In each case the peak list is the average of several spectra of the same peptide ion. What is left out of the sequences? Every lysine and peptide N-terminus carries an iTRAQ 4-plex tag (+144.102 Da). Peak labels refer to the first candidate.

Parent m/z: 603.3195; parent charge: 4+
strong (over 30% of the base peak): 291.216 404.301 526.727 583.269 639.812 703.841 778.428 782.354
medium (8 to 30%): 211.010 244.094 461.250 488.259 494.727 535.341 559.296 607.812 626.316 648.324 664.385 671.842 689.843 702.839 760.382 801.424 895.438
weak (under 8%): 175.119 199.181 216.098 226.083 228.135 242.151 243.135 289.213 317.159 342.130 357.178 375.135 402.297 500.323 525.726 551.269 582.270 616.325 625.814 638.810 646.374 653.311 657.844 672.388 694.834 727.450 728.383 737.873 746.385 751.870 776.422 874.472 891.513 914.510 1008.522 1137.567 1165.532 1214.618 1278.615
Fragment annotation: 291.216 = y1 +K, 404.301 = y2 +L, 535.341 = y3 +M, 664.385 = y4 +E, 778.428 = y5 +N, 891.513 = y6 +L, 317.159 = b2 +GD, 526.727 = b8^2, 1165.532 = b9 +L, 583.269 = b9^2, 1278.615 = b10 +L, 639.812 = b10^2, 703.841 = b11^2 +Q, 760.382 = b12^2 +L, 646.374 = y4-H2O, 1214.618 = b10-CH4SO, 694.834 = b11-H2O^2, 751.870 = b12-NH3^2, 216.098 = NE-CO internal, 226.083 = NE-H2O internal, 228.135 = LN internal, 242.151 = LQ internal, 244.094 = NE internal, 357.178 = LNE internal, 375.135 = NEM internal
Call: GDSM[Oxidation]TREDLLQLLNEMLK
Match probability: 99%
Elemental formula: C96[13C]6H176N26[15N]2O34S2 | Intensity explained: 61% | Bonds covered: 11 of 17 | Order not fixed by the main ion series: G1-D2, S3-D8

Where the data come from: Species: Plasmodium falciparum. Fragmented by HCD.